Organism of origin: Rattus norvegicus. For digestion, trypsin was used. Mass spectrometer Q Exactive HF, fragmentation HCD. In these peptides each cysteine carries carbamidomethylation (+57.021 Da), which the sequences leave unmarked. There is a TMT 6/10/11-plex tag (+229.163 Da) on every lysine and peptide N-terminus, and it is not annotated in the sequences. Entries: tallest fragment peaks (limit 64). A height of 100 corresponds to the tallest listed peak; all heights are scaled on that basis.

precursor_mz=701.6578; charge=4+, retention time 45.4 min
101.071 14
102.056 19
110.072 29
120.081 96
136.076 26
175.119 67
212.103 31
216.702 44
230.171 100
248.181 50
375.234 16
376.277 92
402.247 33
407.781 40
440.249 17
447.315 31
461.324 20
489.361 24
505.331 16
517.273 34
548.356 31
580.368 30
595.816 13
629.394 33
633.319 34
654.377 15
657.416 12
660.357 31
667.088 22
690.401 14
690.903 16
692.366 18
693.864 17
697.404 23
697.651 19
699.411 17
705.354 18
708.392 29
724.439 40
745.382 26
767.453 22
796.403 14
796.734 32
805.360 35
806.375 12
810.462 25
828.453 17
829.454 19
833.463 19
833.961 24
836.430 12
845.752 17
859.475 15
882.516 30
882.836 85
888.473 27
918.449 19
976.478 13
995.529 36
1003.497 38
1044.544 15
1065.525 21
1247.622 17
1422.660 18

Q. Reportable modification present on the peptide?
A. Yes, it has deamidation on Q9.

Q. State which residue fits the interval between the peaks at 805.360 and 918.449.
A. The residue matching the gap of 113.089 is leucine or isoleucine (L/I), residue mass 113.084.

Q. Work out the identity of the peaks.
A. 175.119 (y1 +R), 375.234 (y3 +TV), 633.319 (y5 +EE), 805.360 (y7 +GD), 918.449 (y8 +L), 1065.525 (y9 +F), 1422.660 (y12 +PMQ(+0.98)), 995.529 (y15++ +PIK), 407.781 (b3++ +NLK), 461.324 (b6+++ +PIK), 580.368 (b9+++ +PMQ(+0.98)), 629.394 (b10+++ +F), 667.088 (b11+++ +L), 724.439 (b13+++ +GD), 767.453 (b14+++ +E), 810.462 (b15+++ +E), 697.404 (precursor-NH3++++), 102.056 (Imm-E), 120.081 (Imm-F), 230.171 (whole tag), 697.651 (precursor-NH3++++ iso1)

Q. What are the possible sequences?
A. NLKPIKPMQ(+0.98)FLGDEETVR - fairly confident

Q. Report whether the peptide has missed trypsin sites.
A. No missed cleavages.

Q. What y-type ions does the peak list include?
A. y1, y3, y5, y7, y8, y9, y12 and y15.